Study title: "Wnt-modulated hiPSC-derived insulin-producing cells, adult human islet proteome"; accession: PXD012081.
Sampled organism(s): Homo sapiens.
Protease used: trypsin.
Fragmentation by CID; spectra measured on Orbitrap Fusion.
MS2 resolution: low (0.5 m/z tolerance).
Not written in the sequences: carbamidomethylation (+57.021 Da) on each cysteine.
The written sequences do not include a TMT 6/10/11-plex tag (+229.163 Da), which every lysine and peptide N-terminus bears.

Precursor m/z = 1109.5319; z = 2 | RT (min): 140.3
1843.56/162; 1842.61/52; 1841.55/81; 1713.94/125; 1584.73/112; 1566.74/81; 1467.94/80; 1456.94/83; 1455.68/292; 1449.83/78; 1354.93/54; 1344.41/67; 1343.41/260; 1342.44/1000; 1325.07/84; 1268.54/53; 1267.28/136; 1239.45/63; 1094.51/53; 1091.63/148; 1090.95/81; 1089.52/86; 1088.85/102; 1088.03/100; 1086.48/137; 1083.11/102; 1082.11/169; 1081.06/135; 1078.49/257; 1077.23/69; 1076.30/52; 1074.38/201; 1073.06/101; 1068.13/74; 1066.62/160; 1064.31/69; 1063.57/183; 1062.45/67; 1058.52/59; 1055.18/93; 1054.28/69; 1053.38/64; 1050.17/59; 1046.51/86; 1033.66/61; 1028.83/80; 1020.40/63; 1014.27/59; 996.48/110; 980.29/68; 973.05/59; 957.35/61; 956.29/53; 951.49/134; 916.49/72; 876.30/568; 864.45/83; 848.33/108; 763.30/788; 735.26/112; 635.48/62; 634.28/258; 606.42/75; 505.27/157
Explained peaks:
505.27  b2
606.42  a3
634.28  b3
735.26  a4
763.30  b4
848.33  a5 or y15-H2O++
864.45  y8
876.30  b5
951.49  y9
956.29  b6-NH3
1086.48  b7-H2O
1342.44  y12
1343.41  y12 13C
1449.83  b10-H2O
1455.68  y13
1566.74  y14-H2O
1584.73  y14
1713.94  y15
1841.55  y16
1842.61  y16 13C
1843.56  b14
Suggested sequence: FQEELPMYSLSSSDEAR
Estimated probability: 99%
Not ruled out: -
Molecular formula: C93[13C]4H149N22[15N]O34S; Intensity explained: 54%; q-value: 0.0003; Protein match: Ubiquitin-conjugating enzyme E2 variant 3 (UEVLD, Q8IX04); Precursor neutral mass: 2217.049 Da; Order taken from the database: P6-Y8, L10-D14, E15-R17